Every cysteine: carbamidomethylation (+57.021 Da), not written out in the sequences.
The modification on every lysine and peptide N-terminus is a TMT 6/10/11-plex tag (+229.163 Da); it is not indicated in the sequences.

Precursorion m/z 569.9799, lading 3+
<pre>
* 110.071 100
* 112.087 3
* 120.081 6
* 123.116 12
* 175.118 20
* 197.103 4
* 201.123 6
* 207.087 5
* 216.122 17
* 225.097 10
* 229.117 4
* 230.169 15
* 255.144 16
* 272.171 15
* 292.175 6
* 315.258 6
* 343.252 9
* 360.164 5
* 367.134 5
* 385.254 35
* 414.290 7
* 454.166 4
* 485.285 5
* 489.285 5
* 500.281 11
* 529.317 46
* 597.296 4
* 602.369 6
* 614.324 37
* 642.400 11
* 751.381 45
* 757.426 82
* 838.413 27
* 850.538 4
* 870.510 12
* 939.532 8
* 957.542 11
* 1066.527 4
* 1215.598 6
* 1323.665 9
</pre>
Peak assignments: y1 175.118; y2 272.171; y3 385.254; y4 500.281; y5 614.324; y6 751.381; y7 838.413; y9 1066.527; b1 343.252; b2 414.290; b3 529.317; b4 642.400; b5 757.426; b6 870.510; b7 957.542; b10 1323.665; y2-17 255.144; y5-17 597.296; b7-18 939.532; a1 315.258; internal SH-28 197.103; internal LS 201.123; internal SH-18 207.087; internal SH 225.097; internal DL 229.117; internal HND 367.134; internal SHND 454.166; imm H 110.071; imm R-17 112.087; cleaved tag 230.169
Rank 1: LADLDLSHNDLPR
Conf.: confident
Also possible: none
Modified residues: only the fixed ones
Chemical formula: C71[13C]4H123N20[15N]O24
Calculated mass: 1706.9154 Da
Error: +1.4 ppm
Explained intensity: 89%
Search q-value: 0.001
Precursor neutral mass: 1706.918 Da
Peptide ends: one end was not made by the enzyme
Order taken from the database: none

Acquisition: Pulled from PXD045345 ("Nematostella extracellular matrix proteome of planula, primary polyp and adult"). The specimen is from Nematostella vectensis. Experimental condition: material: decellularized mesoglea (extracellular matrix). Digestion of the proteins employed trypsin. The instrument in this experiment was Q Exactive.